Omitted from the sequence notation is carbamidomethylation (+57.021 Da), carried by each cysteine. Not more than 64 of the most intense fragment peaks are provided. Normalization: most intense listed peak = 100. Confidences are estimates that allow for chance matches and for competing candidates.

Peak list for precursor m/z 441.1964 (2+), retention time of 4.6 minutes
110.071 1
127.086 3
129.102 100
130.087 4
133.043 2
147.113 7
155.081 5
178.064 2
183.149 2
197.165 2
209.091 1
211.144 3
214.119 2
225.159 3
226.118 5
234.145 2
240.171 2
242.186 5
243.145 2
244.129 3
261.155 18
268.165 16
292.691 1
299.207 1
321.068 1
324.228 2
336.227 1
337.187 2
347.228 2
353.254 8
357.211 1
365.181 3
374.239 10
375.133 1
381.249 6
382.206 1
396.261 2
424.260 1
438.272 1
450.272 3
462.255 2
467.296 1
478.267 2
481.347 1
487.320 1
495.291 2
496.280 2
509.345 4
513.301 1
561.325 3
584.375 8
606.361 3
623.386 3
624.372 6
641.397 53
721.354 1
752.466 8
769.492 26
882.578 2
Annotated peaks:
147.113,y1
234.145,y2
347.228,y3
462.255,y4
561.325,y5
721.354,y6
321.068,b2
129.102,y1-H2O
130.087,y1-NH3
133.043,a1
Peptide candidates:
1. CCVDLSK: 90%
Elemental formula: C34H60N10O13S2
Calculated mass: 880.3783 Da
Explained intensity: 34%
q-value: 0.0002
Order taken from the database: none
Probably mixed in: LKGPLLNK/2 at m/z 441.79, with b2 242.186, y2 261.155, b3 299.207, y3 374.239, b4 396.261, y4 487.320, b5 509.345, y5 584.375, y6 641.397, y7 769.492

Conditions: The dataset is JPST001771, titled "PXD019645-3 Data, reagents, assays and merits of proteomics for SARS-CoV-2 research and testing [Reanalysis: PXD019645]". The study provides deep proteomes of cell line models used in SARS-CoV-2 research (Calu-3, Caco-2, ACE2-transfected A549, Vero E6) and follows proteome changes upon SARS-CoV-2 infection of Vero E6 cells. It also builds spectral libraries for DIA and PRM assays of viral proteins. Recorded for this sample: material: cells. Proteins were cut into peptides with trypsin. Measured on Orbitrap Fusion Lumos.